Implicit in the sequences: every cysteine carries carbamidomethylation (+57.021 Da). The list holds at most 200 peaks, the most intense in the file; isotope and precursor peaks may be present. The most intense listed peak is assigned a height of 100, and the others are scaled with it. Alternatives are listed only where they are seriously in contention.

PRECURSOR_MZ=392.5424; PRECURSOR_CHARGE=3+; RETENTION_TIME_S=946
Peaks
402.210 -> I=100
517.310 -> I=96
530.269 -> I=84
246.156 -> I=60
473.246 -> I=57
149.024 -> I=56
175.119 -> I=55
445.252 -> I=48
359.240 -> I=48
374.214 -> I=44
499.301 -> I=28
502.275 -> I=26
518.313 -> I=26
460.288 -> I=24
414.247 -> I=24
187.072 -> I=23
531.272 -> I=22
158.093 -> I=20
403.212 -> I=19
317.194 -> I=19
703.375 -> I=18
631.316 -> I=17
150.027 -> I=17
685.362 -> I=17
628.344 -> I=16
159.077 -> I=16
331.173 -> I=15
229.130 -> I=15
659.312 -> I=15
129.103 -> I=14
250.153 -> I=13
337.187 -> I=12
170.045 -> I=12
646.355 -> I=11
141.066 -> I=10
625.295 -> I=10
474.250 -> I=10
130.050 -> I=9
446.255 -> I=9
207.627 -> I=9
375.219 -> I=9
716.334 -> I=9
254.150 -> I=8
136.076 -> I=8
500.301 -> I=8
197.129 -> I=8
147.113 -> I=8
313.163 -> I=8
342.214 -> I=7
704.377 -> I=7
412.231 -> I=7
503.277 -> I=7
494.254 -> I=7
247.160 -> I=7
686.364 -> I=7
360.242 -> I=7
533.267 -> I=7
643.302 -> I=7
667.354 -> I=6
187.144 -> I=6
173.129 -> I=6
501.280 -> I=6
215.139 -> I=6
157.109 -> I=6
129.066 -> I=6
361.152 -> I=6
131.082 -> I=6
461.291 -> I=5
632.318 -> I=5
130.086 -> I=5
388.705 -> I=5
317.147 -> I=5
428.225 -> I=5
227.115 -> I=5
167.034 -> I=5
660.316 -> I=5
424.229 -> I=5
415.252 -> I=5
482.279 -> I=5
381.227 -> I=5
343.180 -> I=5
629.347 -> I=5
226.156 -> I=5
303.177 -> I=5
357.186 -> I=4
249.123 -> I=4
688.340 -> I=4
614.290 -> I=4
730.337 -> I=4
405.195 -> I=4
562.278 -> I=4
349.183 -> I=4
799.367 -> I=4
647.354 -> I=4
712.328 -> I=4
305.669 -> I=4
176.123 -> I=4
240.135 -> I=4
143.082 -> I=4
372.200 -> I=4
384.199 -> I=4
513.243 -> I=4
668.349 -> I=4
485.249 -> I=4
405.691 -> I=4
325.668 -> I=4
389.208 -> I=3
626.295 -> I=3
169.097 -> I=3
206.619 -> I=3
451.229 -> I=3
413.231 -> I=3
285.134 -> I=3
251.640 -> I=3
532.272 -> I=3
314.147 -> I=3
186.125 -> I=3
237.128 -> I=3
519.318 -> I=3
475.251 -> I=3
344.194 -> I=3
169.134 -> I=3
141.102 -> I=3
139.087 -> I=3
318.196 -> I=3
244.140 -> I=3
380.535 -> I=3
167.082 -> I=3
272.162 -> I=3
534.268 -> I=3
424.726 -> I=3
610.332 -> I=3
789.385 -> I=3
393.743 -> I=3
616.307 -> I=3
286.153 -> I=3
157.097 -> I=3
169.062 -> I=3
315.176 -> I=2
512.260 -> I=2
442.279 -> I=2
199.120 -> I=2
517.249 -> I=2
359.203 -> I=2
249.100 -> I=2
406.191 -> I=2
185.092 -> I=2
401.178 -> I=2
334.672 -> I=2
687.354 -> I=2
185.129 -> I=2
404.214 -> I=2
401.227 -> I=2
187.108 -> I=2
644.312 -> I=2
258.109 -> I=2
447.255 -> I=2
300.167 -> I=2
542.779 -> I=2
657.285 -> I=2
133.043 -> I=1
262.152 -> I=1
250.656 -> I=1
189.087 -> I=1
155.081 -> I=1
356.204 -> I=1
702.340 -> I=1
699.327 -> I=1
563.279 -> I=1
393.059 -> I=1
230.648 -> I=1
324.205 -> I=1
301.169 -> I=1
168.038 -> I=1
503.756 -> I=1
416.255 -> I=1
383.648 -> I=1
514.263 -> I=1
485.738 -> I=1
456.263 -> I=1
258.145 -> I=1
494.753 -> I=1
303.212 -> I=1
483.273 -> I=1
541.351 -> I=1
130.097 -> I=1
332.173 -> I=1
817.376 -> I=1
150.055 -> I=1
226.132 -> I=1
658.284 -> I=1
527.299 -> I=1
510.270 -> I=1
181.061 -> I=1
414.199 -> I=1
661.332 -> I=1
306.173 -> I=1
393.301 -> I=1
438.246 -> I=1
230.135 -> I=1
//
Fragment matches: 175.119 -> y(1), 246.156 -> y(2), 359.240 -> y(3), 460.288 -> y(4), 230.648 -> y(4)(2+), 517.310 -> y(5), 646.355 -> y(6), 703.375 -> y(7), 244.140 -> b(2), 331.173 -> b(3), 402.210 -> b(4), 473.246 -> b(5), 237.128 -> b(5)(2+), 530.269 -> b(6), 659.312 -> b(7), 716.334 -> b(8), 817.376 -> b(9), 157.109 -> y(1)-H2O, 158.093 -> y(1)-NH3, 229.130 -> y(2)-NH3, 342.214 -> y(3)-NH3, 442.279 -> y(4)-H2O, 499.301 -> y(5)-H2O, 250.153 -> y(5)-H2O(2+), 628.344 -> y(6)-H2O, 685.362 -> y(7)-H2O, 226.132 -> b(2)-H2O, 227.115 -> b(2)-NH3, 313.163 -> b(3)-H2O, 314.147 -> b(3)-NH3, 384.199 -> b(4)-H2O, 512.260 -> b(6)-H2O, 513.243 -> b(6)-NH3, 799.367 -> b(9)-H2O, 303.177 -> a(3), 374.214 -> a(4), 445.252 -> a(5), 502.275 -> a(6), 631.316 -> a(7), 688.340 -> a(8), 789.385 -> a(9), 129.066 -> int. AG, 131.082 -> int. SA-CO, 141.066 -> int. SA-H2O, 143.082 -> int. AA, 159.077 -> int. SA, 169.062 -> int. GE-H2O, 185.129 -> int. LA, 187.072 -> int. GE, 187.144 -> int. TL-CO, 197.129 -> int. TL-H2O, 215.139 -> int. TL, 254.150 -> int. GTL-H2O, 258.109 -> int. AGE, 272.162 -> int. GTL, 317.147 -> int. SSAA, 176.123 -> y(1) M+1, 230.135 -> y(2)-NH3 M+1, 247.160 -> y(2) M+1, 250.656 -> y(5)-H2O(2+) M+1, 332.173 -> b(3) M+1, 360.242 -> y(3) M+1, 375.219 -> a(4) M+1, 403.212 -> b(4) M+1, 404.214 -> b(4) M+2, 446.255 -> a(5) M+1, 447.255 -> a(5) M+2, 461.291 -> y(4) M+1, 474.250 -> b(5) M+1, 475.251 -> b(5) M+2, 500.301 -> y(5)-H2O M+1, 503.277 -> a(6) M+1, 518.313 -> y(5) M+1, 519.318 -> y(5) M+2, 531.272 -> b(6) M+1, 532.272 -> b(6) M+2, 629.347 -> y(6)-H2O M+1, 632.318 -> a(7) M+1, 647.354 -> y(6) M+1, 660.316 -> b(7) M+1, 686.364 -> y(7)-H2O M+1, 704.377 -> y(7) M+1
ID: RSSAAGEGTLAR
Confidence: high, 99%
Mods: none | Theoretical neutral mass: 1174.6054 Da | Explained intensity: 70% | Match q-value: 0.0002 | From protein: Latent-transforming growth factor beta-binding protein 2 (LTBP2, Q14767) | Residues: 248-259 | Neutral mass: 1174.605 Da | Order taken from the database: R1-S2

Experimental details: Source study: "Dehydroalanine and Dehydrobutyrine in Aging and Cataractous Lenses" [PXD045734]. Source species: Homo sapiens. Recorded for this sample: material: lens fiber cells; extract: urea-insoluble fraction. Digestion was done with trypsin. The instrument was Q Exactive, and the fragmentation method was HCD.